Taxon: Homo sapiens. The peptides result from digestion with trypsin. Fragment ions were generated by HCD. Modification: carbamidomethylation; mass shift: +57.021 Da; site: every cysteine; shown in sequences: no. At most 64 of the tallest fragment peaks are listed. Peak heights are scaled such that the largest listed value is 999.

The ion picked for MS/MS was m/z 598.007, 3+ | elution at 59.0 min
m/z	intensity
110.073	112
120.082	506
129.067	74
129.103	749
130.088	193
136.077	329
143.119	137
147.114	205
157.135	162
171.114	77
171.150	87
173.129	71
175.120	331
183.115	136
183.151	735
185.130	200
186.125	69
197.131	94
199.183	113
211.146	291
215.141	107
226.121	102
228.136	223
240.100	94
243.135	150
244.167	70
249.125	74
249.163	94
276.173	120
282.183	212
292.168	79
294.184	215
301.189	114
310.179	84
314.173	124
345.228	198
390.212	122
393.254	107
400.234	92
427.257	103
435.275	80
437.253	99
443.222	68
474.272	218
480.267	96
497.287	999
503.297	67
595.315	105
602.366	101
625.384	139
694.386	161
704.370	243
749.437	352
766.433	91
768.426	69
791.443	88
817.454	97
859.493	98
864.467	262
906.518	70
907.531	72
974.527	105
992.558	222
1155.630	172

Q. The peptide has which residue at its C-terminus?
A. Arginine, i.e. R.

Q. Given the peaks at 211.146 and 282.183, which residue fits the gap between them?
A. With a residue mass of 71.037, alanine (A) matches the gap of 71.037.

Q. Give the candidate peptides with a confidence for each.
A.
- PIALELYKDFKELGR [99%]

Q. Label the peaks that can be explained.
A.
| m/z | ion |
|---|---|
| 175.120 | y1+ |
| 345.228 | y3+ |
| 474.272 | y4+ |
| 602.366 | y5+ |
| 749.437 | y6+ |
| 864.467 | y7+ |
| 992.558 | y8+ |
| 1155.630 | y9+ |
| 791.443 | y13++ |
| 211.146 | b2+ |
| 282.183 | b3+ |
| 183.151 | a2+ |
| 314.173 | int. ALE |
| 427.257 | int. IALE |
| 120.082 | Imm-F |
| 136.077 | Imm-Y |

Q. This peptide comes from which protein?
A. HBS1-like protein (HBS1L, Q9Y450), residues 650 to 664.

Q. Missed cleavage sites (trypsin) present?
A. 2, located after K8 and K11.